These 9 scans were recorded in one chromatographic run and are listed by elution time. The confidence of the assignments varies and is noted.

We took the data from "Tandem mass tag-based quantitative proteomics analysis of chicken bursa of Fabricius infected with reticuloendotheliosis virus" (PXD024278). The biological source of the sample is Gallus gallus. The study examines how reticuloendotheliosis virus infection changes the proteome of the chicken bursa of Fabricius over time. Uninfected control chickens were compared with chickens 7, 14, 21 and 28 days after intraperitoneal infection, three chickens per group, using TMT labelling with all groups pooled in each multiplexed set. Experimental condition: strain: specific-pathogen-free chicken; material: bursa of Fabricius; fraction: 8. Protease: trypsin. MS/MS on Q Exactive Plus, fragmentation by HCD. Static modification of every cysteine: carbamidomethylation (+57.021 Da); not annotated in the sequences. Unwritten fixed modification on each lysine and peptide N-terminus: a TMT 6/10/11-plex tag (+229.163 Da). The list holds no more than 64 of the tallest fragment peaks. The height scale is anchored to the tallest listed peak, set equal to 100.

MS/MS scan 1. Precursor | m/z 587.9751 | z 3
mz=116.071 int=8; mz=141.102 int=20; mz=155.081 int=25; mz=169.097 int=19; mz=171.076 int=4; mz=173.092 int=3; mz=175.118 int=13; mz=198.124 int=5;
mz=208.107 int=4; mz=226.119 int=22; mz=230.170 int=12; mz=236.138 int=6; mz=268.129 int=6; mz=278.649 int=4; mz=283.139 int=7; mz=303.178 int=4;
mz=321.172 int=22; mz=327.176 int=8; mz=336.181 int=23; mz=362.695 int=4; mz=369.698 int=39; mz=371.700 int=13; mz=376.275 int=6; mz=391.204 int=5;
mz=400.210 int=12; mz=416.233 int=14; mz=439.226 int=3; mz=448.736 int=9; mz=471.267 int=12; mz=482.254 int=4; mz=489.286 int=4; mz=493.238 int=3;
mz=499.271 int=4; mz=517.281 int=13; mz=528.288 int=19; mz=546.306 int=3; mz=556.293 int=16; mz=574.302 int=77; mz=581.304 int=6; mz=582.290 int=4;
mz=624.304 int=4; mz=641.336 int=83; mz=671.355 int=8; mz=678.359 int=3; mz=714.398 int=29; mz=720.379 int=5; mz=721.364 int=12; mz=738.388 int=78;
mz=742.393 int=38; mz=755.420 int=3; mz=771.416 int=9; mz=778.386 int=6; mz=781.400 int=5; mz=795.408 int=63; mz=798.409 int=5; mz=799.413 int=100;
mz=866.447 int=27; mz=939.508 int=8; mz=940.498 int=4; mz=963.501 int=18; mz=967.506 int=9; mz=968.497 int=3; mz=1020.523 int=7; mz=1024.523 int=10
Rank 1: GETGPAGPAGPP(ox)GPAGAR
Certainty: fairly high, 90%
Mods: oxidation on P12; Intensity explained: 87%; Bond coverage: 14 of 17
Matched peaks: 141.102 (PA-CO internal) | 155.081 (GP internal) | 169.097 (PA internal) | 171.076 (P(ox)G internal) | 175.118 (y1) | 226.119 (GPA internal) | 230.170 (cleaved tag) | 236.138 (y5 2+) | 268.129 (GPP(ox) internal) | 283.139 (GPAG internal) | 303.178 (y3) | 321.172 (y7 2+) | 369.698 (y8 2+) | 416.233 (b2) | 471.267 (y5) | 482.254 (y11 2+) | 489.286 (a3) | 493.238 (PAGPP(ox)G internal) | 499.271 (b3-H2O) | 517.281 (b3) | 528.288 (y6) | 546.306 (a4) | 556.293 (b4-H2O) | 574.302 (b4) | 624.304 (y7-NH3) | 641.336 (y7) | 671.355 (b5) | 714.398 (a6) | 721.364 (y8-NH3) | 738.388 (y8) | 742.393 (b6) | 771.416 (a7) | 778.386 (y9-NH3) | 781.400 (b7-H2O) | 795.408 (y9) | 799.413 (b7) | 866.447 (y10) | 939.508 (a9) | 963.501 (y11) | 967.506 (b9) | 1020.523 (y12) | 1024.523 (b10)

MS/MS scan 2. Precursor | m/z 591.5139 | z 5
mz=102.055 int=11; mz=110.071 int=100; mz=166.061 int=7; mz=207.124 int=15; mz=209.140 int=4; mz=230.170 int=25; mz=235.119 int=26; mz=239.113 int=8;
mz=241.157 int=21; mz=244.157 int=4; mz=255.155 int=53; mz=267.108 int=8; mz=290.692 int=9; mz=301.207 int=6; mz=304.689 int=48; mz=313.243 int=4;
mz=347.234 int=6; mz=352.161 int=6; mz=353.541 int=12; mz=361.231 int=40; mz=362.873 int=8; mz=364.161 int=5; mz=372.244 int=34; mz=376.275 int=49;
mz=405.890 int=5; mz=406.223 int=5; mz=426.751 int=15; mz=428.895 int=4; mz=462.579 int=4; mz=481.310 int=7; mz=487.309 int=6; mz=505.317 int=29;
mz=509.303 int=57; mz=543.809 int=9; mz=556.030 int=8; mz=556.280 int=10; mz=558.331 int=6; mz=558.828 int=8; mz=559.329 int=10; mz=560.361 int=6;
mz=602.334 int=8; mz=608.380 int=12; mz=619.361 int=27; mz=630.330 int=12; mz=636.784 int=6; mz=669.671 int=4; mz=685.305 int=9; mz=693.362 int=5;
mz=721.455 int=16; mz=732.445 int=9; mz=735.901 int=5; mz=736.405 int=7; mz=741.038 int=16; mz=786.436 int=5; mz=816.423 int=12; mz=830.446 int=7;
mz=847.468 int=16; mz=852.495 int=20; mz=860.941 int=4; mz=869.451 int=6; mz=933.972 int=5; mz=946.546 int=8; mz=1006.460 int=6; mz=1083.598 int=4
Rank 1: AAHVLMPHESTVEHTHVDINEK at M+1
Certainty: high, 99%
Mods: only the fixed ones; Intensity explained: 80%; Bond coverage: 16 of 21
Matched peaks: 102.055 (E immonium) | 110.071 (H immonium) | 207.124 (PH-CO internal) | 230.170 (cleaved tag) | 235.119 (PH internal) | 239.113 (HT internal) | 244.157 (y2-H2O 2+) | 255.155 (b3 2+) | 267.108 (HE internal) | 301.207 (b1) | 304.689 (b4 2+) | 352.161 (HVD internal) | 361.231 (b5 2+) | 362.873 (b8 3+) | 364.161 (PHE internal) | 372.244 (b2) | 376.275 (y1) | 405.890 (b9 3+) | 406.223 (b9 3+ isotope) | 426.751 (b6 2+) | 481.310 (a3) | 487.309 (y2-H2O) | 505.317 (y2) | 509.303 (b3) | 543.809 (b8 2+) | 602.334 (y3-NH3) | 619.361 (y3) | 669.671 (b16 3+) | 693.362 (b11-H2O 2+) | 721.455 (b5) | 732.445 (y4) | 741.038 (b18 3+) | 816.423 (b13 2+) | 830.446 (y5-NH3) | 847.468 (y5) | 852.495 (b6) | 860.941 (y13-NH3 2+) | 869.451 (y13 2+) | 933.972 (y14 2+) | 946.546 (y6) | 1083.598 (y7)

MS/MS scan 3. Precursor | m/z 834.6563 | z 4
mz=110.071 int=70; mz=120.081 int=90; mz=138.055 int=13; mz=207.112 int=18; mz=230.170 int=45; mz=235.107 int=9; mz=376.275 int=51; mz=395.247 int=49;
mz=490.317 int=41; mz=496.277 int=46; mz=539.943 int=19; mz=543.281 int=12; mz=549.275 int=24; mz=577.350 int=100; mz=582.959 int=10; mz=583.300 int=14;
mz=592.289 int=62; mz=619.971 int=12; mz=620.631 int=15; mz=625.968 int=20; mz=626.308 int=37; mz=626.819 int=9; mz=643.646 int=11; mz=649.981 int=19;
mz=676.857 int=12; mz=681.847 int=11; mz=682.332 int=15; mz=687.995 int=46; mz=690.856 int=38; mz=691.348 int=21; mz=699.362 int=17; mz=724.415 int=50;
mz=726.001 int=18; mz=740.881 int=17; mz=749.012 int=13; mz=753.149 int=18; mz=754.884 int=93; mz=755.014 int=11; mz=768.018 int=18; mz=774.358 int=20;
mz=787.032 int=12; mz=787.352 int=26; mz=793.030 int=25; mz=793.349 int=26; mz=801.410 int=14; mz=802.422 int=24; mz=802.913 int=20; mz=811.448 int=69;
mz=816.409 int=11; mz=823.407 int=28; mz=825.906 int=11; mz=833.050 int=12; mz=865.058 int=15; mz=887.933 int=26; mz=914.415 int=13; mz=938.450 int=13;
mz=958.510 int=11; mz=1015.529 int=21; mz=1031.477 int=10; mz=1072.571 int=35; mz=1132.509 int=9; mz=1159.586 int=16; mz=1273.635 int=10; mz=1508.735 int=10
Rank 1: KSDSDSSSQQHETADNSGGFSFSNK at M+1
Certainty: fairly high, 95%
Mods: only the fixed ones; Intensity explained: 74%; Bond coverage: 19 of 24
Matched peaks: 110.071 (H immonium) | 120.081 (F immonium) | 207.112 (FS-CO internal) | 230.170 (cleaved tag) | 235.107 (FS internal) | 376.275 (y1) | 395.247 (b3 2+) | 490.317 (y2) | 496.277 (b5 2+) | 549.275 (b11 3+) | 577.350 (y3) | 583.300 (b7 2+) | 592.289 (b12 3+) | 625.968 (b13 3+) | 626.308 (b13 3+ isotope) | 626.819 (b8 2+) | 681.847 (b9-H2O 2+) | 682.332 (b9-NH3 2+) | 687.995 (b15 3+) | 690.856 (b9 2+) | 724.415 (y4) | 726.001 (b16 3+) | 754.884 (b10 2+) | 755.014 (b17 3+) | 793.030 (b19 3+) | 811.448 (y5) | 823.407 (b11 2+) | 887.933 (b12 2+) | 938.450 (b13 2+) | 958.510 (y6) | 1015.529 (y7) | 1031.477 (b15 2+) | 1072.571 (y8) | 1159.586 (y9) | 1273.635 (y10) | 1508.735 (b10)

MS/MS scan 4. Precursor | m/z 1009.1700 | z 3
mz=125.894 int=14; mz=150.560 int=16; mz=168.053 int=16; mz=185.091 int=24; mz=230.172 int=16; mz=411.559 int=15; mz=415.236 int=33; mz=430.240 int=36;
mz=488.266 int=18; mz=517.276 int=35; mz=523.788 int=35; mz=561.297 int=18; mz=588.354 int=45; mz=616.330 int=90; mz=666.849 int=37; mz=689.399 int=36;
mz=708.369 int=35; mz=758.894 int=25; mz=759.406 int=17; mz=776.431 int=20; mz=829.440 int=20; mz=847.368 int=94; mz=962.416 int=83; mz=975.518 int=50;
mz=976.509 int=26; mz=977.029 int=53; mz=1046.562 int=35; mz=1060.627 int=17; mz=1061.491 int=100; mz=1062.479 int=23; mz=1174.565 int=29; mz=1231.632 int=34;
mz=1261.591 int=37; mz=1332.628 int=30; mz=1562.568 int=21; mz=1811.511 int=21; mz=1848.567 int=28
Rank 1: GTTVTSAQANATTTSAASIVNSN(deam)ESPASR at M+1
Certainty: low, 50%
Lower-ranked matches: GTTVTSAQANATTTSAASIVN(deam)SNESPASR at M+1 (low, 40%)
Matched peaks for the first candidate: 185.091 (SP internal) | 430.240 (y4) | 517.276 (y5) | 588.354 (b4) | 689.399 (b5) | 776.431 (b6) | 962.416 (y9) | 975.518 (b8) | 1046.562 (b9) | 1061.491 (y10) | 1174.565 (y11) | 1231.632 (b11) | 1261.591 (y12) | 1332.628 (y13)

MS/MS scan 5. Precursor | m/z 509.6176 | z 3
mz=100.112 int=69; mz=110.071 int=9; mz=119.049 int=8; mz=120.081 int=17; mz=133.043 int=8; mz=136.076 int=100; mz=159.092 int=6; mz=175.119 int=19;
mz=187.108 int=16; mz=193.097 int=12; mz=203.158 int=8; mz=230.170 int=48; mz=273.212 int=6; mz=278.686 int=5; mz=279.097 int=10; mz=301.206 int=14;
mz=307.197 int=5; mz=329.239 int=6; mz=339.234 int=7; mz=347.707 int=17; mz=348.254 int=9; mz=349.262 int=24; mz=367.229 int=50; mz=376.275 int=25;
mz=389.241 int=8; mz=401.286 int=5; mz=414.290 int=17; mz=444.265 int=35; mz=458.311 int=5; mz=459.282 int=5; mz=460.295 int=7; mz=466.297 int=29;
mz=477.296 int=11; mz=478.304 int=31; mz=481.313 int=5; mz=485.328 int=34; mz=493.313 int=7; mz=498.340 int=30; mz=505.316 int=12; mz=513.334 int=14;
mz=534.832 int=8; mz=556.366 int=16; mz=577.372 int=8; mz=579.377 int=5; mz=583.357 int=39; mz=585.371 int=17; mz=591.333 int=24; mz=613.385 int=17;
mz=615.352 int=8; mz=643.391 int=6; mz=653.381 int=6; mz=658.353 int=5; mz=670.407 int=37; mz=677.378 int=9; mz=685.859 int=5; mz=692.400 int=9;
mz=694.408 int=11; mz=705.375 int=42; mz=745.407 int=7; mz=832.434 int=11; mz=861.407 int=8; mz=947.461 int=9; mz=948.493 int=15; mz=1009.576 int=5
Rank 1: HVLDSCSPLLR at M+1
Certainty: high, 99%
Mods: only the fixed ones; Intensity explained: 26%; Bond coverage: 9 of 10
Matched peaks: 110.071 (H immonium) | 133.043 (C(cam) immonium) | 175.119 (y1) | 230.170 (cleaved tag) | 339.234 (a1) | 347.707 (b4 2+) | 367.229 (b1) | 401.286 (y3) | 466.297 (b2) | 481.313 (y4-NH3) | 498.340 (y4) | 579.377 (b3) | 585.371 (y5) | 694.408 (b4) | 745.407 (y6) | 832.434 (y7) | 947.461 (y8)

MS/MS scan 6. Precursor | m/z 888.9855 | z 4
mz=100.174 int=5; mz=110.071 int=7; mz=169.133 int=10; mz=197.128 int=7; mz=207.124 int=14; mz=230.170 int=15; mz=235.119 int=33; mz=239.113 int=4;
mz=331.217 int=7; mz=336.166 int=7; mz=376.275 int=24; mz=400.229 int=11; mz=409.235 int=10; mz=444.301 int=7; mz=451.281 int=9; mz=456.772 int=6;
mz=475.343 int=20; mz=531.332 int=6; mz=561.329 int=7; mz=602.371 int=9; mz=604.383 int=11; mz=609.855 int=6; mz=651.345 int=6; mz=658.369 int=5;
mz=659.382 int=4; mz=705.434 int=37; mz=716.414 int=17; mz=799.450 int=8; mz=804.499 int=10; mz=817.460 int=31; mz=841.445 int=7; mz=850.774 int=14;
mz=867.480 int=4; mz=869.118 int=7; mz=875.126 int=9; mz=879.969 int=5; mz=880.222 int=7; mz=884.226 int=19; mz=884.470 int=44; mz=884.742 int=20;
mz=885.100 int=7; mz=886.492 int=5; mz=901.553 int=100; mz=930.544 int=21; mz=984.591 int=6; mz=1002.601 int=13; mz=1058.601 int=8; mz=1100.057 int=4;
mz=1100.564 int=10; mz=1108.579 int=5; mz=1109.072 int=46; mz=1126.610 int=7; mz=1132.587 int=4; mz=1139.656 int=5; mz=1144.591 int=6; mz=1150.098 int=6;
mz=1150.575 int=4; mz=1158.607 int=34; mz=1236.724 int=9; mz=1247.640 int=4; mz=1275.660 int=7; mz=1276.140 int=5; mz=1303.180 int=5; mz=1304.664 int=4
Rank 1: TLSANTIQNEEENAKDVPHTPVTEVK at M+1
Certainty: high, 99%
Mods: only the fixed ones; Intensity explained: 81%; Bond coverage: 18 of 25
Matched peaks: 110.071 (H immonium) | 169.133 (VP-CO internal) | 197.128 (VP internal) | 207.124 (PH-CO internal) | 230.170 (cleaved tag) | 235.119 (PH internal) | 239.113 (HT internal) | 331.217 (b1) | 336.166 (PHT internal) | 376.275 (y1) | 444.301 (b2) | 451.281 (y6 2+) | 475.343 (y2) | 531.332 (b3) | 561.329 (y8-H2O 2+) | 602.371 (b4) | 604.383 (y3) | 609.855 (y9-H2O 2+) | 658.369 (NAKD internal) | 659.382 (y10-H2O 2+) | 705.434 (y4) | 716.414 (b5) | 799.450 (b6-H2O) | 804.499 (y5) | 817.460 (b6) | 850.774 (b19 3+) | 884.226 (p-H2O 4+) | 884.470 (p-H2O 4+ isotope) | 901.553 (y6) | 930.544 (b7) | 984.591 (y7-H2O) | 1002.601 (y7) | 1058.601 (b8) | 1100.057 (b16-H2O 2+) | 1100.564 (b16-NH3 2+) | 1109.072 (b16 2+) | 1139.656 (y8) | 1150.098 (b17-NH3 2+) | 1158.607 (b17 2+) | 1275.660 (b19 2+) | 1303.180 (y19-NH3 2+)

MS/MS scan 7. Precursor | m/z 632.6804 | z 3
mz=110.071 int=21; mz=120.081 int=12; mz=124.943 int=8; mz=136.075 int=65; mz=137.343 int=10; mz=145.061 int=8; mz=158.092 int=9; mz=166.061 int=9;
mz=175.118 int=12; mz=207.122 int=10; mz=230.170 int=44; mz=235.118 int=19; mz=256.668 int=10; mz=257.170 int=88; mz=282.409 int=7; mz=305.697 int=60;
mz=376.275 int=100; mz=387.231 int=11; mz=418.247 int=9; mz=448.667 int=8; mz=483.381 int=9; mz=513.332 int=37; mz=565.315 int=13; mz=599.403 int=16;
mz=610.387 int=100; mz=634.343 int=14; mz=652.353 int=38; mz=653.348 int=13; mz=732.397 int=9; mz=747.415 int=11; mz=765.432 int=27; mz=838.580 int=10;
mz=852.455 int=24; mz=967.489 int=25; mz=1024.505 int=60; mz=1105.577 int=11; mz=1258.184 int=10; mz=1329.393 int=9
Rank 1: STFSLSN(deam)GVYPHK
Certainty: fairly high, 90%
Mods: deamidation on N7; Intensity explained: 84%; Bond coverage: 11 of 12
Matched peaks: 110.071 (H immonium) | 120.081 (F immonium) | 136.075 (Y immonium) | 207.122 (PH-CO internal) | 230.170 (cleaved tag) | 235.118 (PH internal) | 257.170 (y2 2+) | 305.697 (y3 2+) | 376.275 (y1) | 387.231 (y4 2+) | 418.247 (b2) | 513.332 (y2) | 565.315 (b3) | 610.387 (y3) | 634.343 (b4-H2O) | 652.353 (b4) | 747.415 (b5-H2O) | 765.432 (b5) | 852.455 (b6) | 967.489 (b7) | 1024.505 (b8) | 1105.577 (b9-H2O)

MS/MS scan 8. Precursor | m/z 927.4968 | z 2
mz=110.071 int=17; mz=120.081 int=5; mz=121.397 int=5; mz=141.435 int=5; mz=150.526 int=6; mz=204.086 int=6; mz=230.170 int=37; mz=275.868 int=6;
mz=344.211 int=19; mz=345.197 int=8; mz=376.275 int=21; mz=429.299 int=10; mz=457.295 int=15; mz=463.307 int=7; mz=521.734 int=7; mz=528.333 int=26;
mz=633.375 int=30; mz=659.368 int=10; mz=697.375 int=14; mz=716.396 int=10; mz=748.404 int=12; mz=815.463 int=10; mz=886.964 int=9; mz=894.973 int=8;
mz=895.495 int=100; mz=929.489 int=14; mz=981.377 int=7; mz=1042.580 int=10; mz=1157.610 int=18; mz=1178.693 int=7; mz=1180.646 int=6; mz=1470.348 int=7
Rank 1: NIAMGVNLN(deam)SM(ox)SK
Certainty: fairly high, 90%
Mods: deamidation on N9 and oxidation on M11; Intensity explained: 74%; Bond coverage: 10 of 12
Matched peaks: 230.170 (cleaved tag) | 344.211 (b1) | 376.275 (y1) | 429.299 (a2) | 457.295 (b2) | 463.307 (y2) | 528.333 (b3) | 633.375 (y4-CH4SO) | 659.368 (b4) | 697.375 (y4) | 716.396 (b5) | 748.404 (y5-CH4SO) | 815.463 (b6) | 895.495 (p-CH4SO 2+) | 1042.580 (b8) | 1157.610 (b9)

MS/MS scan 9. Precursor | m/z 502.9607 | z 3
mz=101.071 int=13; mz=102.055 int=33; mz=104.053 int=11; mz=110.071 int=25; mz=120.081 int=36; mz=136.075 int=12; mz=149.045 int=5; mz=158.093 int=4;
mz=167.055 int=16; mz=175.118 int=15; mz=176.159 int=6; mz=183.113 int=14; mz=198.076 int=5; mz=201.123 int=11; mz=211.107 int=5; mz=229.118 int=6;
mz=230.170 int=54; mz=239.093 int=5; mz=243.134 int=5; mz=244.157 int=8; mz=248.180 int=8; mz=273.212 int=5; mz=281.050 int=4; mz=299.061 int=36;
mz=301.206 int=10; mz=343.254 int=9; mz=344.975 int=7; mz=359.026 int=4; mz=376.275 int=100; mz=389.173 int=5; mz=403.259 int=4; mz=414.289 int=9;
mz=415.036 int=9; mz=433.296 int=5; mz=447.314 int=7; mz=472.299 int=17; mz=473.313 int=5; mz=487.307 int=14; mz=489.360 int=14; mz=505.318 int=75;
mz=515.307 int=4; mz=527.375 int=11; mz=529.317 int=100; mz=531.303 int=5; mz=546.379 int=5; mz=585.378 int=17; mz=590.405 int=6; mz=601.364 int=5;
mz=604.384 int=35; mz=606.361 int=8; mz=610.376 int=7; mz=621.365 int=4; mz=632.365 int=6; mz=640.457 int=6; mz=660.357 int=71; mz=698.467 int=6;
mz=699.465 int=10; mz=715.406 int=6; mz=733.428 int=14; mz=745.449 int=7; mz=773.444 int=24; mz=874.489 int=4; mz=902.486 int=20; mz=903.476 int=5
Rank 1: ALDMLEVEK at M+1
Certainty: high, 99%
Mods: only the fixed ones; Intensity explained: 61%; Bond coverage: 8 of 8
Matched peaks: 102.055 (E immonium) | 104.053 (M immonium) | 201.123 (LD-CO internal) | 229.118 (LD internal) | 230.170 (cleaved tag) | 243.134 (LE internal) | 244.157 (y2-H2O 2+) | 273.212 (a1) | 301.206 (b1) | 376.275 (y1) | 414.289 (b2) | 487.307 (y2-H2O) | 505.318 (y2) | 529.317 (b3) | 604.384 (y3) | 632.365 (a4) | 660.357 (b4) | 733.428 (y4) | 745.449 (a5) | 773.444 (b5) | 874.489 (a6) | 902.486 (b6)